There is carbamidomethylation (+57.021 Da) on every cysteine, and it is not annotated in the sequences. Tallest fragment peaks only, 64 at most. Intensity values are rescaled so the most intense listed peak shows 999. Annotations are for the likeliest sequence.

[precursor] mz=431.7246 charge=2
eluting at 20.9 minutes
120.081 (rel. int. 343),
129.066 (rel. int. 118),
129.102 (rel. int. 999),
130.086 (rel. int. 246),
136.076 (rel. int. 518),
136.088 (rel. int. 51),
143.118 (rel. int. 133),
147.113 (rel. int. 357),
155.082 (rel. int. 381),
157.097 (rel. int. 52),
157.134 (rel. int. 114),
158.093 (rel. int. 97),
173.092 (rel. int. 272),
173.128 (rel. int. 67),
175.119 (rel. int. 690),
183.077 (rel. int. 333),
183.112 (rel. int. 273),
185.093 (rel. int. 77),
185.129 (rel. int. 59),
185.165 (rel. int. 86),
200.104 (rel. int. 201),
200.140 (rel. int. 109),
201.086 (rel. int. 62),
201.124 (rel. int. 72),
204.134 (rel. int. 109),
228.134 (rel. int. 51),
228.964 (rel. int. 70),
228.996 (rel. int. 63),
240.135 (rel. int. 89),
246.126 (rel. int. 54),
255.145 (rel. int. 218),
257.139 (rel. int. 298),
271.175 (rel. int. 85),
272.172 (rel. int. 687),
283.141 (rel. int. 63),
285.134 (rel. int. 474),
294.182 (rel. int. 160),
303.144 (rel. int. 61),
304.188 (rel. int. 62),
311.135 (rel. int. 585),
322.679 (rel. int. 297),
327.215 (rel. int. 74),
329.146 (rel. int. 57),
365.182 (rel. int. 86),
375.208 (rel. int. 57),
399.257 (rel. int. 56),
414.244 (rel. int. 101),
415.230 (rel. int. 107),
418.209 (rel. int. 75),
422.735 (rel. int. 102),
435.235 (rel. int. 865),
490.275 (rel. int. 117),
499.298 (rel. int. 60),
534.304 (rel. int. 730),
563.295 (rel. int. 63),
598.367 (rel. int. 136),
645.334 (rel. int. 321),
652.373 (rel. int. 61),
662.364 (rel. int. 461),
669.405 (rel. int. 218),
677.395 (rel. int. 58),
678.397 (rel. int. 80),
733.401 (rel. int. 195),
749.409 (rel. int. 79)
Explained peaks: 175.12 y1 +R; 272.17 y2 +P; 435.24 y3 +Y; 534.30 y4 +V; 662.36 y5 +Q; 733.40 y6 +A; 201.09 b2 +EA; 329.15 b3 +Q; 158.09 y1-NH3; 255.15 y2-NH3; 418.21 y3-NH3; 645.33 y5-NH3; 183.08 b2-H2O; 311.14 b3-H2O; 173.09 a2; 200.10 int. AQ; 200.14 int. QV-CO; 228.13 int. QV; 136.08 imm(Y)
Possible identities:
1. EAQVYPR (99%)
Theoretical neutral mass: 861.4345 Da | Mass error: +0.2 ppm | Backbone bonds with an ion: 6 of 6 | Order not fixed by the main ion series: none

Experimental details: Sample conditions: organism: Metallosphaera javensis; material: whole cells; treatment: none (host monoculture). Digestion protease: trypsin. Which instrument and fragmentation? Orbitrap Exploris 480 and HCD.